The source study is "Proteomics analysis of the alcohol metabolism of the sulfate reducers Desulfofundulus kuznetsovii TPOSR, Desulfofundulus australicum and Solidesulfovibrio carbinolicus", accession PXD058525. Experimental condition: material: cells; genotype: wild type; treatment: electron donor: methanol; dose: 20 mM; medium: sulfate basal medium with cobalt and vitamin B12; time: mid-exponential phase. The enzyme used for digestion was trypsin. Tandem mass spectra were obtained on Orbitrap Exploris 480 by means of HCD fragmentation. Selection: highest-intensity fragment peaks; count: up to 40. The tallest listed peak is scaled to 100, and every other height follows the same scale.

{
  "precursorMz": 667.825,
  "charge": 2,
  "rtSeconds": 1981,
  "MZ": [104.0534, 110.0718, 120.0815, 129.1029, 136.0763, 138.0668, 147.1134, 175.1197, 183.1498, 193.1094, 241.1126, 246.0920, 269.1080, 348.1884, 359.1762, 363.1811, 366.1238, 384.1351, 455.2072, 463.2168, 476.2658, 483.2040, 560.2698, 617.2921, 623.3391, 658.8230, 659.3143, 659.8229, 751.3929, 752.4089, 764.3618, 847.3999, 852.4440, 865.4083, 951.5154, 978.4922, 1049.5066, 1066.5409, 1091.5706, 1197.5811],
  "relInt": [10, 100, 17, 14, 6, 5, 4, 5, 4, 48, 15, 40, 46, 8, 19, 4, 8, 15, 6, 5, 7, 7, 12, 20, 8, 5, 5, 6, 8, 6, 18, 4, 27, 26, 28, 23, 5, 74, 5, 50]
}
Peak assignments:
m/z 175.1197: y1 +R
m/z 363.1811: y3 +MG
m/z 476.2658: y4 +L
m/z 623.3391: y5 +F
m/z 751.3929: y6 +Q
m/z 852.4440: y7 +T
m/z 951.5154: y8 +V
m/z 1066.5409: y9 +D
m/z 1197.5811: y10 +M
m/z 269.1080: b2 +HM
m/z 384.1351: b3 +D
m/z 483.2040: b4 +V
m/z 1049.5066: y9-NH3
m/z 366.1238: b3-H2O
m/z 241.1126: a2
m/z 455.2072: a4
m/z 658.8230: precursor-H2O++
m/z 659.3143: precursor-NH3++
m/z 104.0534: immonium M
m/z 110.0718: immonium H
m/z 120.0815: immonium F
Putative peptide: HMDVTQFLMGR
P(correct): 0.99
Mods: none | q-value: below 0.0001